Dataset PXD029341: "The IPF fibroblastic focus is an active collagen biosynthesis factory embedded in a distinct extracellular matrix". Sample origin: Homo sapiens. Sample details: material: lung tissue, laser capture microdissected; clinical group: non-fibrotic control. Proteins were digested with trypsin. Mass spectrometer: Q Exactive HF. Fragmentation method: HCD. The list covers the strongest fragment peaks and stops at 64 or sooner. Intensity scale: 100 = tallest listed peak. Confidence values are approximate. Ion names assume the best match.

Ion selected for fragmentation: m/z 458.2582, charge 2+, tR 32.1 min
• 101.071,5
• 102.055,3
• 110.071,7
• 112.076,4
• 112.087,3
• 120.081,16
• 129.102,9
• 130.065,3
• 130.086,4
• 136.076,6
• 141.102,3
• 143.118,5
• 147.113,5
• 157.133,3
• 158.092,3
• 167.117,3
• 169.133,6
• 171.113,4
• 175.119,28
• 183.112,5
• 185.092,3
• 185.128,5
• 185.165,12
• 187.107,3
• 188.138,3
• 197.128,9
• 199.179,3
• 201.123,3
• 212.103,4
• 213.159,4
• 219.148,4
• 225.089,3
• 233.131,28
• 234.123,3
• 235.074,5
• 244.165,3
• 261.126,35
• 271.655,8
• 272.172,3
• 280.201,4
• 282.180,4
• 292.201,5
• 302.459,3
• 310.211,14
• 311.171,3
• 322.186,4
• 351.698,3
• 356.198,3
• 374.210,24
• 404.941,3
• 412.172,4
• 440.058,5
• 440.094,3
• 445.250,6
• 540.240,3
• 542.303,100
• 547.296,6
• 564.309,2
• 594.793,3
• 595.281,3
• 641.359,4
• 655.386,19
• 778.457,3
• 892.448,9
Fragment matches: {"y1": 175.119, "y5": 445.250, "y6": 542.303, "y6++": 271.655, "y7": 655.386, "b2": 261.126, "b3": 374.210, "y1-NH3": 158.092, "b2-CH4SO": 197.128, "b3-CH4SO": 310.211, "b3-H2O": 356.198, "a2": 233.131, "internal PGG": 212.103, "internal PGGV": 311.171, "imm. R-NH3": 112.087}
What it could be: {"M(+15.99)LLPGGVGR": "98%"}
Calculated mass: 914.5008 Da
Error: +1.2 ppm
Intensity explained: 57%
Protein match: Olfactomedin-like protein 1 (OLFML1, Q6UWY5)
Position in protein: 250-258
Organism: Homo sapiens
Precursor neutral mass: 914.502 Da
Order taken from the database: M1-L2, G5-G8